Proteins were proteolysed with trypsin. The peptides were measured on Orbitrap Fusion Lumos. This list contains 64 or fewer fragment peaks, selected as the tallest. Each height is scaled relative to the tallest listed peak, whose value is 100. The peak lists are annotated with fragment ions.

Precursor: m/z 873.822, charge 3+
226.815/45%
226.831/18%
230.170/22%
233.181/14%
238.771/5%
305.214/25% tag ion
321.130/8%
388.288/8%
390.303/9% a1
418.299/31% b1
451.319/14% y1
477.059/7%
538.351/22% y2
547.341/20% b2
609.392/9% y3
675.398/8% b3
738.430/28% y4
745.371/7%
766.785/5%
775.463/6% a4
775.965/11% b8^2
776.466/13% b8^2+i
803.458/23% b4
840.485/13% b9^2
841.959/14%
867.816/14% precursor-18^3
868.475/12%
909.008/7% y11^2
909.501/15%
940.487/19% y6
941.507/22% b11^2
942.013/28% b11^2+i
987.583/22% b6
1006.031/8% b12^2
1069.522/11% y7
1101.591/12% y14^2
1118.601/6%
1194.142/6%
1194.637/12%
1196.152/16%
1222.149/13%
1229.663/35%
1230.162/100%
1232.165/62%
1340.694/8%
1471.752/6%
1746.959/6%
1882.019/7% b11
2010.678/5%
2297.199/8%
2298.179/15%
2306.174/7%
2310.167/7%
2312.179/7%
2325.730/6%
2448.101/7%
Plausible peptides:
  [TMTpro]-LEQQALMK[TMTpro]ESDEASK[TMTpro]: very high
Modifications: a TMTpro tag on the N-terminus, a TMTpro tag on K8 and a TMTpro tag on K15; Chemical formula: C94[13C]21H194N22[15N]6O37S; Calculated mass: 2618.4407 Da; Matched intensity: 43%; Bonds covered: 11 of 14; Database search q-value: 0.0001; Order taken from the database: A5-L6, M7-K8, S10-D11